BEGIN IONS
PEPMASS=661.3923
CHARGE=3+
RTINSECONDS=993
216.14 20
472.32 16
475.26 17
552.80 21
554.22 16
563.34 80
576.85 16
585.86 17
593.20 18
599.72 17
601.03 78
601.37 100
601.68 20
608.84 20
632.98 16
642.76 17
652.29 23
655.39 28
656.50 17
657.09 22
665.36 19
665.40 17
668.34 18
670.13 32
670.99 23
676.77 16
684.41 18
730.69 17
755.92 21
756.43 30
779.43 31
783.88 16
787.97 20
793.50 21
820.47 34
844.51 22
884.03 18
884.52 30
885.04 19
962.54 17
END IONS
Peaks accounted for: y12^2 at 755.92, y14^2 at 884.03, b2 at 216.14, b4 at 472.32, b6 at 684.41, b11^2 at 655.39, b13^2 at 787.97, b14^2 at 844.51, y9-17^2 at 576.85, b13-17^2 at 779.43
Best hit: SKKKPDELRNLHKLLY - 90%
Modified residues: none
Calculated mass: 1981.1473 Da
Intensity explained: 21%
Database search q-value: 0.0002
Protein: Protein DEK (Dek, Q7TNV0)
Position in protein: 103-118
Stretches of unproven order: S1-K2, P5-D6, E7-L11, H12-K13, L15-Y16

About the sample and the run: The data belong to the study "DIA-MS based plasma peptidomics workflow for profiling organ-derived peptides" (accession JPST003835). The sample originates from Mus musculus. Conditions of this sample: material: liver; extract: endogenous peptide extract. These peptides were analyzed without prior protease digestion. Instrument of acquisition: timsTOF HT.